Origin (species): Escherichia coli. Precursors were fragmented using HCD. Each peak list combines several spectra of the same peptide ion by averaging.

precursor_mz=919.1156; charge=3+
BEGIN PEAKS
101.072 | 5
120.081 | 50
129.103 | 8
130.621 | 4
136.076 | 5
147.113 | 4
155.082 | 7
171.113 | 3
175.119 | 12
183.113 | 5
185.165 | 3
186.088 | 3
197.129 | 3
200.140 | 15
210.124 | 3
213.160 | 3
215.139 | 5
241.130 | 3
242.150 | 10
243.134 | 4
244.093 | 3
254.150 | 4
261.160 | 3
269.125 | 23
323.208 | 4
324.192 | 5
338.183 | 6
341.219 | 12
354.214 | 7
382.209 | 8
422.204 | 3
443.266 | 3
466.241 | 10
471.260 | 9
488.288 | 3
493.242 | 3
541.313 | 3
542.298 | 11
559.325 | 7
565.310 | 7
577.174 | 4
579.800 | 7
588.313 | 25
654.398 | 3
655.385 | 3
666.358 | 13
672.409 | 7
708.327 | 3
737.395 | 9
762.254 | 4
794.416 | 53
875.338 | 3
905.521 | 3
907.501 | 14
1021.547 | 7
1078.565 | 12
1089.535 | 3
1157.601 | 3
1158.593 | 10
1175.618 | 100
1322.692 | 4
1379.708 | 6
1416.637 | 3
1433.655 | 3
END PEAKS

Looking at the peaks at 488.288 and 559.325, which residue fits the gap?
The observed gap, 71.037, agrees with the residue mass of alanine (A), 71.037.

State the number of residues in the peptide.
Residue count: 26.

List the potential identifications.
QVLFALSSDDGDQGFPGNLGATVQYR (99%)

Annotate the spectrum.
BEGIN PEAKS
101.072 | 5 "a1+"
120.081 | 50 "imm. F"
129.103 | 8 "n/a"
130.621 | 4 "n/a"
136.076 | 5 "imm. Y"
147.113 | 4 "n/a"
155.082 | 7 "int. PG"
171.113 | 3 "int. LG"
175.119 | 12 "y1+"
183.113 | 5 "n/a"
185.165 | 3 "int. VL-CO"
186.088 | 3 "int. QG"
197.129 | 3 "n/a"
200.140 | 15 "a2+"
210.124 | 3 "b2-H2O+"
213.160 | 3 "int. VL"
215.139 | 5 "n/a"
241.130 | 3 "n/a"
242.150 | 10 "int. LGA"
243.134 | 4 "n/a"
244.093 | 3 "int. DQ"
254.150 | 4 "n/a"
261.160 | 3 "int. LF"
269.125 | 23 "int. PGN"
323.208 | 4 "b3-H2O+"
324.192 | 5 "b3-NH3+"
338.183 | 6 "y2+"
341.219 | 12 "b3+"
354.214 | 7 "n/a"
382.209 | 8 "int. PGNL"
422.204 | 3 "n/a"
443.266 | 3 "n/a"
466.241 | 10 "y3+"
471.260 | 9 "b4-NH3+"
488.288 | 3 "b4+"
493.242 | 3 "n/a"
541.313 | 3 "b5-H2O+"
542.298 | 11 "b5-NH3+"
559.325 | 7 "b5+"
565.310 | 7 "y4+"
577.174 | 4 "n/a"
579.800 | 7 "y11-NH3++"
588.313 | 25 "y11++"
654.398 | 3 "b6-H2O+"
655.385 | 3 "b6-NH3+"
666.358 | 13 "y5+"
672.409 | 7 "b6+"
708.327 | 3 "n/a"
737.395 | 9 "y6+"
762.254 | 4 "n/a"
794.416 | 53 "y7+"
875.338 | 3 "n/a"
905.521 | 3 "n/a"
907.501 | 14 "y8+"
1021.547 | 7 "y9+"
1078.565 | 12 "y10+"
1089.535 | 3 "n/a"
1157.601 | 3 "y11-H2O+"
1158.593 | 10 "y11-NH3+"
1175.618 | 100 "y11+"
1322.692 | 4 "y12+"
1379.708 | 6 "y13+"
1416.637 | 3 "b14-NH3+"
1433.655 | 3 "b14+"
END PEAKS

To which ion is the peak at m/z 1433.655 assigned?
Ion b14+ is the peak at m/z 1433.655: the first 14 residues (QVLFALSSDDGDQG), charge 1+.

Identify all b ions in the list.
b3, b4, b5, b6 and b14.